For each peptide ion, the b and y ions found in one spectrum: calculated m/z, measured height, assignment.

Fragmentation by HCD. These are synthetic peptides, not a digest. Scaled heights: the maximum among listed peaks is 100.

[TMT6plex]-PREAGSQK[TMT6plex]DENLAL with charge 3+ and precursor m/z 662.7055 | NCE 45
132.102 55 y_1
203.139 25 y_2
242.166 16 b_2 2+
306.687 14 b_3 2+
370.716 5 b_5 2+
414.232 5 b_6 2+
478.262 11 b_7 2+
483.324 9 b_2
580.330 7 y_8 2+
612.367 11 b_3
656.891 11 b_8 2+
683.404 9 b_4
687.875 7 y_11 2+
714.404 100 b_9 2+
778.925 30 b_10 2+
835.947 70 b_11 2+
955.516 23 b_7

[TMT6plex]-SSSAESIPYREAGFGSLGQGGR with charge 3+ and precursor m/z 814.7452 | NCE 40
175.119 31 y_1
232.140 4 y_2
289.162 10 y_3
317.202 20 b_1
404.234 12 b_2
417.220 10 y_4
474.242 16 y_5
491.266 19 b_3
562.303 31 b_4
587.326 9 y_6
646.329 4 y_13 2+
654.343 9 b_10 2+
674.358 9 y_7
691.346 71 b_5
718.865 5 b_11 2+
727.860 2 y_14 2+
731.379 23 y_8
754.383 3 b_12 2+
776.387 24 y_15 2+
778.378 100 b_6
782.894 7 b_13 2+
832.929 7 y_16 2+
856.428 6 b_14 2+
876.445 36 y_17 2+
878.448 15 y_9
884.939 12 b_15 2+
891.462 38 b_7
928.455 23 b_16 2+
935.469 33 y_10
940.966 4 y_18 2+
976.485 8 y_19 2+
984.997 6 b_17 2+
988.515 2 b_8
1006.506 40 y_11
1013.508 10 b_18 2+
1020.001 8 y_20 2+
1063.517 16 y_21 2+
1077.537 5 b_19 2+
1106.048 2 b_20 2+
1134.558 22 b_21 2+
1135.549 51 y_12
1151.578 3 b_9
1436.722 1 b_11
1454.714 2 y_14
1551.766 2 y_15

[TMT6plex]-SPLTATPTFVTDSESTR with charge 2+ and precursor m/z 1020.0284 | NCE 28
175.119 9 y_1
276.167 2 y_2
317.202 100 b_1
363.199 18 y_3
492.241 2 y_4
527.339 18 b_3
579.273 76 y_5
620.296 3 y_11 2+
628.387 22 b_4
694.300 4 y_6
699.424 34 b_5
795.348 8 y_7
800.472 62 b_6
861.931 24 y_16 2+
894.416 6 y_8
1041.485 4 y_9
1142.532 3 y_10
1145.640 5 b_9
1239.585 60 y_11
1244.709 6 b_10
1340.633 23 y_12
1411.670 14 y_13
1460.783 28 b_12
1512.718 9 y_14
1676.858 6 b_14
1722.854 29 y_16

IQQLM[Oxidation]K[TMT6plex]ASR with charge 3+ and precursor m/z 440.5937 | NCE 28
175.119 4 y_1
242.150 18 b_2
262.151 3 y_2
333.188 3 y_3
345.727 6 y_4 2+
370.208 5 b_3
419.244 11 y_5 2+
475.786 23 y_6 2+
494.297 1 b_6 2+
539.816 100 y_7 2+
603.845 36 y_8 2+

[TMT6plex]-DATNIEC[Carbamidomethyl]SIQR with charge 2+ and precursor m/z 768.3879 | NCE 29
175.119 92 y_1
303.178 14 y_2
345.197 100 b_1
416.234 37 b_2
503.294 13 y_4
517.282 23 b_3
631.325 51 b_4
663.324 45 y_5
744.409 41 b_5
792.367 21 y_6
873.452 40 b_6
905.451 11 y_7
1019.494 13 y_8
1033.482 10 b_7
1120.514 32 b_8
1191.579 34 y_10
1233.598 9 b_9
1361.657 12 b_10

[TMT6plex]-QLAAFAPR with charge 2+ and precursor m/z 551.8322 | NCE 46
175.119 62 y_1
272.172 32 y_2
281.161 2 y_5 2+
343.209 12 y_3
358.229 72 b_1
471.313 52 b_2
490.277 8 y_4
542.350 96 b_3
561.314 10 y_5
613.387 100 b_4
632.352 14 y_6
745.436 13 y_7
760.456 20 b_5
831.493 4 b_6

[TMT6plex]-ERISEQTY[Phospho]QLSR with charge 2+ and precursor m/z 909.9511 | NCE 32
175.119 100 y_1
262.151 60 y_2
359.213 29 b_1
375.235 31 y_3
503.294 13 y_4
515.314 48 b_2
537.293 3 b_7 2+
628.398 35 b_3
658.808 6 b_8 2+
715.430 14 b_4
722.837 44 b_9 2+
730.848 52 y_11 2+
746.323 10 y_5
779.379 32 b_10 2+
822.895 28 b_11 2+
844.473 57 b_5
847.371 11 y_6
972.531 13 b_6
975.430 10 y_7
1104.472 9 y_8
1191.504 33 y_9
1304.588 18 y_10
1316.609 5 b_8
1444.667 8 b_9
1460.689 4 y_11
1557.751 9 b_10
1644.783 11 b_11

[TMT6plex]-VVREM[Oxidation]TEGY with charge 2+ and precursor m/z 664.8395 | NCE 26
182.081 15 y_1
239.103 18 y_2
329.239 20 b_1
357.229 9 b_4 2+
368.145 2 y_3
428.307 8 b_2
430.747 7 b_5 2+
469.193 2 y_4
481.271 8 b_6 2+
545.792 100 b_7 2+
574.303 35 b_8 2+
584.408 5 b_3
616.228 3 y_5
713.451 6 b_4
901.372 3 y_7
1000.440 11 y_8
1090.576 4 b_7

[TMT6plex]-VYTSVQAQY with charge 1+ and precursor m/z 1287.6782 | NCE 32
310.140 3 y_2
329.239 43 b_1
381.177 1 y_3
492.302 42 b_2
509.235 2 y_4
593.350 45 b_3
680.382 95 b_4
779.450 64 b_5
907.509 100 b_6
978.546 49 b_7
1106.604 30 b_8